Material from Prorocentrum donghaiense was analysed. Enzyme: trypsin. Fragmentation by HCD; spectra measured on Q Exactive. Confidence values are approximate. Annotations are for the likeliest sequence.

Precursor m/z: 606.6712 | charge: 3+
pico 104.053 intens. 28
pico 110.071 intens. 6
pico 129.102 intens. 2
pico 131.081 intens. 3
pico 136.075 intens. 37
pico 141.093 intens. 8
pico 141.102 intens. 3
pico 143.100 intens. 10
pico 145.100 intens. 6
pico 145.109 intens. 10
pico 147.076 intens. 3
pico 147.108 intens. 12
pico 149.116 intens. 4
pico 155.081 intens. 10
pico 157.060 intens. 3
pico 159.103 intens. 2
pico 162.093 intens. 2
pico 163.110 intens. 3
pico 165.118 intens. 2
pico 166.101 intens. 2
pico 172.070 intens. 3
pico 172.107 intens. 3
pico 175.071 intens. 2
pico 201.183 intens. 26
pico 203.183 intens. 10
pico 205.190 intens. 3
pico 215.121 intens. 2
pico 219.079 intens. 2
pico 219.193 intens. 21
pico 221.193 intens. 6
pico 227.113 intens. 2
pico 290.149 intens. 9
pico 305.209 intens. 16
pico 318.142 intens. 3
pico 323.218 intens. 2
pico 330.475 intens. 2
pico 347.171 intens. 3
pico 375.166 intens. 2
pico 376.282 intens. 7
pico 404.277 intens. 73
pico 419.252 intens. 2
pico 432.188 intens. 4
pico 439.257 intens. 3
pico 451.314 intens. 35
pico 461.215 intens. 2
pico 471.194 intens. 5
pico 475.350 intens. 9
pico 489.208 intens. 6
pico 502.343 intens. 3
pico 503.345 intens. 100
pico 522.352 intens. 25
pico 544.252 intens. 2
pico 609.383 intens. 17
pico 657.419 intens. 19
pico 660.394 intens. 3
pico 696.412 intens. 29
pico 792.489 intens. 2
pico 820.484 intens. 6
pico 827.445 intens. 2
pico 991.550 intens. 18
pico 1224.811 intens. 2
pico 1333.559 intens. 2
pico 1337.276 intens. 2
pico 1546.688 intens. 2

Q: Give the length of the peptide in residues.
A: Length: 13 residues.

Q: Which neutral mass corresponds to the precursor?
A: Mass (neutral) 1816.992 Da, computed as (m/z − 1.00728) × 3.

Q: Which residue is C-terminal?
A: The residue is lysine (K).

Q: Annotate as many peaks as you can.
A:
| m/z | ion |
|---|---|
| 451.314 | y1 +K[iTRAQ8plex] |
| 522.352 | y2 +A |
| 609.383 | y3 +S |
| 696.412 | y4 +S |
| 827.445 | y5 +M |
| 404.277 | b1 +[iTRAQ8plex]-V |
| 503.345 | b2 +V |
| 657.419 | b4 +PG |
| 820.484 | b5 +Y |
| 991.550 | b8 +GGG |
| 376.282 | a1 |
| 475.350 | a2 |
| 792.489 | a5 |
| 147.076 | SS-CO internal |
| 155.081 | PG internal |
| 157.060 | SS-H2O internal |
| 172.070 | GGG internal |
| 175.071 | SS internal |
| 219.079 | MS internal |
| 318.142 | PGY internal |
| 375.166 | PGYG internal |
| 432.188 | PGYGG internal |
| 489.208 | PGYGGG internal |
| 104.053 | immonium M |
| 136.075 | immonium Y |
| 305.209 | tag ion |

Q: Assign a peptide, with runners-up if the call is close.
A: [iTRAQ8plex]-VVPGYGGGMSSAK[iTRAQ8plex]
ID confidence: 99%